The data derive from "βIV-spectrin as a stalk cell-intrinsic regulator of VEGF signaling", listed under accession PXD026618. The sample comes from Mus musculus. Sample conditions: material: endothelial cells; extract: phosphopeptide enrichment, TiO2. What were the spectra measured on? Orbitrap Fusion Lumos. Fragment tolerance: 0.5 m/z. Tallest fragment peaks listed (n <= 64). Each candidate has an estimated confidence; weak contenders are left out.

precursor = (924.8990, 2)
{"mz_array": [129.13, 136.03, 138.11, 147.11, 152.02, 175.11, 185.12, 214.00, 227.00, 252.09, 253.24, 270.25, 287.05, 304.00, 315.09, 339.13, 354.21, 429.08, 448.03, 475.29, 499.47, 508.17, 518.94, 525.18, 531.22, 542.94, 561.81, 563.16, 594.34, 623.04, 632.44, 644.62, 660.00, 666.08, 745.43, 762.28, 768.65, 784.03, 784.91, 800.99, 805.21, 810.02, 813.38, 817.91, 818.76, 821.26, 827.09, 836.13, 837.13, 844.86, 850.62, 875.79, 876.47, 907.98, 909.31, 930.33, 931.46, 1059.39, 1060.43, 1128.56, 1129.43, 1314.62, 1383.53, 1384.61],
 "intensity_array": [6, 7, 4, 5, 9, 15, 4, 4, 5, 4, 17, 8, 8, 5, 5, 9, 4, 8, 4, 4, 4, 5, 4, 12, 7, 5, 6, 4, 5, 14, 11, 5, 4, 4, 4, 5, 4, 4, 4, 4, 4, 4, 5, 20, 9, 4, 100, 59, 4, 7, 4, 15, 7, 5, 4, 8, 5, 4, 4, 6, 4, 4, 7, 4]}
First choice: LRS[+79.9663]ADS[+79.9663]ENALTVQER (confidence 0.99)
Modifications: phosphorylation on S3 and phosphorylation on S6
Formula: C68H119N23O33P2
Calculated mass: 1847.7816 Da
Matched intensity: 32%
Cleavages seen: 10 of 14
Protein: Mitogen-activated protein kinase kinase kinase 3 (Map3k3, Q61084)
Protein's organism: Mus musculus
Residues whose order the peaks leave open: L1-R2, S3-A4, N8-A9, V12-Q13
Peak assignments:
253.24 → b2-NH3
875.79 → parent-H3PO4^2
175.11 → y1
623.04 → b5
525.18 → b5-H3PO4
632.44 → y5
339.13 → b3-H3PO4
270.25 → b2
930.33 → y8
287.05 → y2-NH3
531.22 → y4
1128.56 → y10-H3PO4
931.46 → y8 M+1
762.28 → a6
304.00 → y2
508.17 → b4
1059.39 → y9
1314.62 → y12-H3PO4
1129.43 → y10-H3PO4 M+1
745.43 → y6
821.26 → b7-H3PO4
252.09 → b2-H2O